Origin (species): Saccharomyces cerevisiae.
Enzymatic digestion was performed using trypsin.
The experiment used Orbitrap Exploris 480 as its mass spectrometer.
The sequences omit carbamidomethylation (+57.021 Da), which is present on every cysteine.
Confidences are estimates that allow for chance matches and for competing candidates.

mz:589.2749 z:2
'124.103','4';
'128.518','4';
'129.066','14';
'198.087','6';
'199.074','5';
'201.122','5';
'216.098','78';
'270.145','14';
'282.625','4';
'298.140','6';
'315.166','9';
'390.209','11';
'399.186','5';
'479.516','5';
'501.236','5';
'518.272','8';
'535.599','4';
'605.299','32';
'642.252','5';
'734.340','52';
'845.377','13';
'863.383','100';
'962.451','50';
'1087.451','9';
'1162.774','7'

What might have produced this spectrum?
1. TNVEESQGASR, 99%

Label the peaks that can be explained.
129.07 -> internal GA, 198.09 -> b2-H2O, 199.07 -> b2-NH3, 216.10 -> b2, 298.14 -> b3-NH3, 315.17 -> b3, 390.21 -> y4, 501.24 -> y5-NH3, 518.27 -> y5, 605.30 -> y6, 734.34 -> y7, 863.38 -> y8, 962.45 -> y9

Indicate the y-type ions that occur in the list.
y4, y5, y6, y7, y8 and y9.

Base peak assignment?
Peak m/z 863.383 -> y8: the last 8 residues (EESQGASR), charge 1+.

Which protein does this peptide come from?
L-lactate dehydrogenase (cytochrome) (CYB2, P00175), residues 390 to 400.